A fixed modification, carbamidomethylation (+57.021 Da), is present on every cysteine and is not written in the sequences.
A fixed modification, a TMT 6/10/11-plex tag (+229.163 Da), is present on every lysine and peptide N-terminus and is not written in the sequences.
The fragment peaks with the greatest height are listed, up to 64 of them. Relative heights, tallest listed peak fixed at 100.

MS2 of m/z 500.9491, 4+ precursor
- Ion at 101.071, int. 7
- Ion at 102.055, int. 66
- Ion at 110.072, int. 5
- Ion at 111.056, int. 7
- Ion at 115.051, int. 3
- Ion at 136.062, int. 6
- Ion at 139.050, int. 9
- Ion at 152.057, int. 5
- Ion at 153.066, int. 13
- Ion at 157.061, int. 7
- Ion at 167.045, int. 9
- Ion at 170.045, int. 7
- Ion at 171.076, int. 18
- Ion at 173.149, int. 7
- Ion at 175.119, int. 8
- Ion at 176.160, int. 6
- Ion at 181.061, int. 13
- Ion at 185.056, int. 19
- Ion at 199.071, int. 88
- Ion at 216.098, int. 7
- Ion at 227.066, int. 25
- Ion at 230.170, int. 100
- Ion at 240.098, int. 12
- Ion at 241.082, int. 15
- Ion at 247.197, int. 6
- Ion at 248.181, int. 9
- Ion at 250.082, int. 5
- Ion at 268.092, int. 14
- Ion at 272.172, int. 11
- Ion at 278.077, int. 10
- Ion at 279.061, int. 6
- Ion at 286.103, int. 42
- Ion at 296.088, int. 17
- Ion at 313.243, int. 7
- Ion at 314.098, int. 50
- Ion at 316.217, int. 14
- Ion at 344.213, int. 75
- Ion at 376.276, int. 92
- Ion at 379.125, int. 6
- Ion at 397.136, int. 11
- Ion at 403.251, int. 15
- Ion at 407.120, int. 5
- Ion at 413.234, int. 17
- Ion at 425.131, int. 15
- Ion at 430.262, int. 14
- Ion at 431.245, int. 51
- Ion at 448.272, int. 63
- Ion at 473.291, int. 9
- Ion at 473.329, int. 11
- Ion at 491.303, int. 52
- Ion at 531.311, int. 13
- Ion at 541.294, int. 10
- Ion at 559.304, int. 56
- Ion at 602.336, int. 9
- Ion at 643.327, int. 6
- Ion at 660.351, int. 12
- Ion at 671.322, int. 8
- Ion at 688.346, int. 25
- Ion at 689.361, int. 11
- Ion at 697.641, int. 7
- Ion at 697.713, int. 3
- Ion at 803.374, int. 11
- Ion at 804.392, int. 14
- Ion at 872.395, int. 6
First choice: NSQEDS[Phospho]EDS[Phospho]EDK
Match confidence: almost certain
PTMs: phosphorylation on S6 and phosphorylation on S9; Error: -1.5 ppm; Matched intensity: 53%; Cleavages seen: 7 of 11; Organism: Homo sapiens; Order not shown by the fragments: S6-E10
Labelled peaks: 101.071 is imm. Q | 102.055 is imm. E | 230.170 is whole tag | 316.217 is a(1) | 344.213 is b(1) | 376.276 is y(1) | 403.251 is a(2) | 413.234 is b(2)-18 | 431.245 is b(2) | 473.291 is y(2)-18 | 491.303 is y(2) | 531.311 is a(3) | 541.294 is b(3)-18 | 559.304 is b(3) | 602.336 is y(3)-18 | 660.351 is a(4) | 671.322 is b(4)-17 | 688.346 is b(4) | 689.361 is y(4)-98 | 803.374 is b(5) | 804.392 is y(5)-98 | 872.395 is b(6)-98

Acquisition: Sample organism: Homo sapiens. Experimental condition: strain: MCF-7; material: cells; mixed conditions: estrogen; estrogen plus rapamycin. Measurements were performed with Q Exactive as the instrument.